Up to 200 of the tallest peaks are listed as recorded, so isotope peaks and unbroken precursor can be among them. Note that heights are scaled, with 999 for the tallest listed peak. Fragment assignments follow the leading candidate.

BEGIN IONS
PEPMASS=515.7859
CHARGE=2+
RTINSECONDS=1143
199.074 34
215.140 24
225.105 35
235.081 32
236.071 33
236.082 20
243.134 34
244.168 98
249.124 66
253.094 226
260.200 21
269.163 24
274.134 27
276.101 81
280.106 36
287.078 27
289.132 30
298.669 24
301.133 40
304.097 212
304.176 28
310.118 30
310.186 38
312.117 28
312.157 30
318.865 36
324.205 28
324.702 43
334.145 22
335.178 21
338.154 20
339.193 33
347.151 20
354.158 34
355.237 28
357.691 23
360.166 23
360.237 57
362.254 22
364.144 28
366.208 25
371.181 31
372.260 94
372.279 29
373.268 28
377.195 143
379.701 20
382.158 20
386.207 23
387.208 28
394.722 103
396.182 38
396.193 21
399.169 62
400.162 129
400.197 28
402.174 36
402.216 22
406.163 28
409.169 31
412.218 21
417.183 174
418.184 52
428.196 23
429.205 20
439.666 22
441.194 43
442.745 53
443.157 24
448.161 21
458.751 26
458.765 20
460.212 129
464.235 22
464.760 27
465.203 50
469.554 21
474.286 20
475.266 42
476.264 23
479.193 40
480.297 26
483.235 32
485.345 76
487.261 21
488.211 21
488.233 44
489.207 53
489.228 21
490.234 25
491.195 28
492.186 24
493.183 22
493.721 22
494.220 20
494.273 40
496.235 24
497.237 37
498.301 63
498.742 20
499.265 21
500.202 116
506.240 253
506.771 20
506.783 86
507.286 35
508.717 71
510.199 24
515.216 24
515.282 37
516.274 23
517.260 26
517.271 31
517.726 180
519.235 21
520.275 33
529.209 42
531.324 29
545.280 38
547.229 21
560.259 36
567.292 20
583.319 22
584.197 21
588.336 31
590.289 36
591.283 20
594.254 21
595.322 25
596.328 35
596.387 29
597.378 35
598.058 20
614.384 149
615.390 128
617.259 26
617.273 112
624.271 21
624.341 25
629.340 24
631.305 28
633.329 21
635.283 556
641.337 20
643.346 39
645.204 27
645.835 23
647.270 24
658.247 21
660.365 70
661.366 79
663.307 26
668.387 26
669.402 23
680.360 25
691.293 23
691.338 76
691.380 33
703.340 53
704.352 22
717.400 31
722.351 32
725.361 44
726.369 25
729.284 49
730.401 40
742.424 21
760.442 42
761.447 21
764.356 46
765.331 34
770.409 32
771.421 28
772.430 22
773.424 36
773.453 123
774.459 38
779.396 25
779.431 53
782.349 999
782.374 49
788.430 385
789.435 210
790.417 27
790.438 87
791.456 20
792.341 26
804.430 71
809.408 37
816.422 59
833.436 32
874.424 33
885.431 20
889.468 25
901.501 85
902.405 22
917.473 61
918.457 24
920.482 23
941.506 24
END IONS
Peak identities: 244.168 is y2 +PK, 372.260 is y3 +K, 485.345 is y4 +L, 614.384 is y5 +E, 788.430 is y6 +C[Propionamide], 394.722 is y6^2, 901.501 is y7 +L, 243.134 is b2 +EL, 417.183 is b3 +C[Propionamide], 355.237 is y3-17, 596.387 is y5-18, 770.409 is y6-18, 386.207 is y6-17^2, 442.745 is y7-17^2, 399.169 is b3-18, 215.140 is a2, 506.783 is prec-18^2, 418.184 is b3 M+1, 507.286 is prec-18^2 M+1, 789.435 is y6 M+1, 790.438 is y6 M+2
Potential peptides:
#1 ELC[Propionamide]ELKPK [99%]
PTMs: propionamide on C3
Theoretical neutral mass: 1029.5529 Da
Precursor error: +4.2 ppm
Bonds covered: 6 of 7
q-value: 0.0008
Protein: Cysteine and histidine-rich domain-containing protein 1 (CHORDC1, Q9UHD1)
Neutral mass: 1029.557 Da

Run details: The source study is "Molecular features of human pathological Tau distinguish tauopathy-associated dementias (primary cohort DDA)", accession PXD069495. The sample was taken from Homo sapiens. Recorded for this sample: material: cerebral cortex; clinical group: Alzheimer disease; extract: sarkosyl-insoluble fraction. The proteins underwent trypsin digestion. The data come from timsTOF Pro.